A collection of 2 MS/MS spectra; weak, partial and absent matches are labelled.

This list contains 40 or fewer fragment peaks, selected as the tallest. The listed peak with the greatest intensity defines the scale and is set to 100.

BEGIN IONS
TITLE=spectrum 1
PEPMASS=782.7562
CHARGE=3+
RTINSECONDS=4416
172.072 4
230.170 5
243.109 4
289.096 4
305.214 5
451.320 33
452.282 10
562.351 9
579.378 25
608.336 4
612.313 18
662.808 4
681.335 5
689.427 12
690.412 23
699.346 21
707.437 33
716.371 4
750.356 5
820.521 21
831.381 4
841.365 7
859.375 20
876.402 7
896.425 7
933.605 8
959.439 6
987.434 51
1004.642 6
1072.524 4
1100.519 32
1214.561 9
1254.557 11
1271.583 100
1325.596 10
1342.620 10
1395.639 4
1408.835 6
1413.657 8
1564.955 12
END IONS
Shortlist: {"(+304.21)-FC(+57.02)SC(+57.02)QLNGAALIQQK(+304.21)": "60%", "(+304.21)-FC(+57.02)SC(+57.02)QLNGAALLQQK(+304.21)": "40%"}
Mass alone cannot separate the I and L versions.
Precursor neutral mass: 2345.247 Da
Explained peaks (best match): 1271.583 b8, 987.434 b5, 451.320 y1, 707.437 y3, 1100.519 b6, 579.378 y2, 690.412 y3-NH3, 699.346 b3, 820.521 y4, 859.375 b4, 612.313 b2, 689.427 y3-H2O, 1254.557 b8-NH3, 1325.596 b9-NH3, 1342.620 b9, 452.282 b1, 562.351 y2-NH3, 1214.561 b7, 933.605 y5, 1413.657 b10, 841.365 b4-H2O, 1004.642 y6, 959.439 a5, 305.214 intact tag, 681.335 b3-H2O, 243.109 internal NGA, 172.072 internal NG, 1072.524 a6, 1395.639 b10-H2O, 831.381 a4, 289.096 internal C(+57.02)Q

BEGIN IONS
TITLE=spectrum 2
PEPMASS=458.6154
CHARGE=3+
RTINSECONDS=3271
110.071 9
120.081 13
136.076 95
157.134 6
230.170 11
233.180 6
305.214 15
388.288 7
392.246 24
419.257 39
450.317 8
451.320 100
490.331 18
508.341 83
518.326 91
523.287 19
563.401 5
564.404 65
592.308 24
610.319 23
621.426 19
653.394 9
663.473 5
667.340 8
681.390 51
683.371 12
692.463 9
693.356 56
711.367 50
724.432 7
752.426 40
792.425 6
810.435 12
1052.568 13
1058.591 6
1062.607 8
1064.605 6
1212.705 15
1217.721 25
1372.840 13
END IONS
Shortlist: {"(+304.21)-SMSTVLK(+304.21)": "55%", "(+304.21)-SMSTVIK(+304.21)": "40%"}
Mass alone cannot separate the I and L versions.
Precursor neutral mass: 1372.824 Da
Explained peaks (best match): 451.320 y1, 564.404 y2, 693.356 b4-H2O, 711.367 b4, 392.246 b1, 592.308 b3-H2O, 610.319 b3, 523.287 b2, 305.214 intact tag, 810.435 b5, 683.371 a4, 792.425 b5-H2O, 663.473 y3

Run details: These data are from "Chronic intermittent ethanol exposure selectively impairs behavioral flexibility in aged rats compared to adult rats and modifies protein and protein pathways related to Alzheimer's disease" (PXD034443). Species: Rattus norvegicus. Digestion was done with trypsin. MS instrument: Q Exactive HF.